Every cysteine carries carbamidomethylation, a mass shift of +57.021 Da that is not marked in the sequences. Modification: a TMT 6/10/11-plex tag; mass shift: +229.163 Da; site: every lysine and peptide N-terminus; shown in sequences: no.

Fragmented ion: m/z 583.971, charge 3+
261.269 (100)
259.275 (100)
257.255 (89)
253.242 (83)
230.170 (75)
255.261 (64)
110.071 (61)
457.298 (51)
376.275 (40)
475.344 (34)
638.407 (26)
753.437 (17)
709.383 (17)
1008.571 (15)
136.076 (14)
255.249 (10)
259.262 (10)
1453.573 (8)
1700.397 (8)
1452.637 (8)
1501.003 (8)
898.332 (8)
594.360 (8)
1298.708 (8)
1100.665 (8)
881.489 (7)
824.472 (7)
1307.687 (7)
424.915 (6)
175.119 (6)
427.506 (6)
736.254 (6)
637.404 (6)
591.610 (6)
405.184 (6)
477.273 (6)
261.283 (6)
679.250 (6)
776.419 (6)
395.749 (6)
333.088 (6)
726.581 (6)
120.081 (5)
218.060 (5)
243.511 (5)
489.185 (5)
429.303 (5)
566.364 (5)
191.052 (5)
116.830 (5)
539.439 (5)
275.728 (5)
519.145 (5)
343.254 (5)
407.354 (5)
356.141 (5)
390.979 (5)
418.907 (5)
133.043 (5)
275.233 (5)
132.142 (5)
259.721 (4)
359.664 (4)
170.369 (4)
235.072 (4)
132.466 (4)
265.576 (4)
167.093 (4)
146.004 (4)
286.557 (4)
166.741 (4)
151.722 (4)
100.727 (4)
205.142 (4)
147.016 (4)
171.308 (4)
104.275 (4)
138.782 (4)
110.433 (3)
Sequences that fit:
  LNHDCGADYVK (confident, 99%)
PTMs: only the fixed ones | Monoisotopic mass: 1748.8921 Da | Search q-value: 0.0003 | Observed mass: 1748.891 Da | Order not shown by the fragments: none
Fragment annotation: {"110.071": "H immonium", "133.043": "C(cam) immonium", "136.076": "Y immonium", "230.170": "cleaved tag", "333.088": "internal DCG", "343.254": "b1", "376.275": "y1", "429.303": "a2", "457.298": "b2", "475.344": "y2", "566.364": "a3", "594.360": "b3", "638.407": "y3", "709.383": "b4", "753.437": "y4", "824.472": "y5", "881.489": "y6"}

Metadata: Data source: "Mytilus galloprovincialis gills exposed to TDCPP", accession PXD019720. The analysed material came from Mytilus galloprovincialis. enzyme=trypsin. The peptides were measured on LTQ Orbitrap Elite.